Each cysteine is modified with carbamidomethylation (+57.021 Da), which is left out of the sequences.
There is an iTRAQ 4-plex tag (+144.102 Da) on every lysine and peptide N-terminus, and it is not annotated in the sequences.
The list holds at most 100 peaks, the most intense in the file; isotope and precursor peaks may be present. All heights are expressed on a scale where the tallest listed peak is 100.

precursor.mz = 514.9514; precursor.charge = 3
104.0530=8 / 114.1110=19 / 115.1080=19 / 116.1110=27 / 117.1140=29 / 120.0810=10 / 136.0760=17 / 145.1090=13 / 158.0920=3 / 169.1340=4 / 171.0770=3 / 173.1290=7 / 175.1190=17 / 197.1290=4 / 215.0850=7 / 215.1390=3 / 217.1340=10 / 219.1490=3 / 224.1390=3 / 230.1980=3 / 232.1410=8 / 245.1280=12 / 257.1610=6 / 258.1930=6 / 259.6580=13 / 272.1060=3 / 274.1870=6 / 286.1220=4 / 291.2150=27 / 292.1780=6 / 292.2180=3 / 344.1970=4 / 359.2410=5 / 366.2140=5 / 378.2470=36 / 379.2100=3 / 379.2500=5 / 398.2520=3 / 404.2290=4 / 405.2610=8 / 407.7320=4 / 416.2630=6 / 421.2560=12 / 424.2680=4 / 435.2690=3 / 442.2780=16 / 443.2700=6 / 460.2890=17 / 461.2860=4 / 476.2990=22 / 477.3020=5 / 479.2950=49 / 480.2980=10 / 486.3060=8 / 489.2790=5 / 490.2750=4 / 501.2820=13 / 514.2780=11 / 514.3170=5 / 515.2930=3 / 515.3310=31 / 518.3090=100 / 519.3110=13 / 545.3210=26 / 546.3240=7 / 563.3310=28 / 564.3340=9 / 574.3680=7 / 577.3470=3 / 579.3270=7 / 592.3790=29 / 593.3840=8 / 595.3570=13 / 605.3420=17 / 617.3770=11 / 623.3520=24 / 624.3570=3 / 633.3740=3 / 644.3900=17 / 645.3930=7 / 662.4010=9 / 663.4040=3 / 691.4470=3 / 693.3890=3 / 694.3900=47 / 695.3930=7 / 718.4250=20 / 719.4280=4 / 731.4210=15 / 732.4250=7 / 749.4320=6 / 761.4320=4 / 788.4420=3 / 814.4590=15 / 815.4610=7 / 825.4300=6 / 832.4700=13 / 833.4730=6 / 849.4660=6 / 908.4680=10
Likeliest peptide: LTTYAMTVPFVR [confident]
Formula: C69[13C]3H115N16[15N]O18S
Error: -4.8 ppm
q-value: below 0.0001
Protein match: Trifunctional enzyme subunit alpha, mitochondrial (Hadha, Q8BMS1)
Position in protein: 268-279
Species: Mus musculus
Measured neutral mass: 1541.832 Da
Fragment matches: 518.3090: y4 | 694.3900: b5 | 117.1140: tag reporter | 116.1110: tag reporter | 623.3520: b4 | 718.4250: y6 | 114.1110: tag reporter | 115.1080: tag reporter | 175.1190: y1 | 605.3420: b4-H2O | 460.2890: b3 | 136.0760: imm. Y | 442.2780: b3-H2O | 501.2820: y4-NH3 | 259.6580: y4(2+) | 145.1090: tag ion | 519.3110: y4 M+1 | 595.3570: a4 | 245.1280: internal PF | 421.2560: y3 | 617.3770: y5 | 908.4680: b7-H2O | 217.1340: internal PF-CO | 120.0810: imm. F | 104.0530: imm. M | 695.3930: b5 M+1 | 257.1610: y2-NH3 | 258.1930: b1 | 849.4660: y7 | 825.4300: b6 | 274.1870: y2 | 359.2410: b2 | 169.1340: internal VP-CO | 344.1970: internal VPF | 197.1290: internal VP | 404.2290: y3-NH3 | 719.4280: y6 M+1 | 624.3570: b4 M+1 | 230.1980: a1 | 158.0920: y1-NH3

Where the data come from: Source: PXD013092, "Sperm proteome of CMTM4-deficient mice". Organism of origin: Mus musculus. Experimental condition: material: sperm; itraq mix: Cmtm4 knockout and wild type. The proteins were cleaved with trypsin. Acquisition instrument: Q Exactive.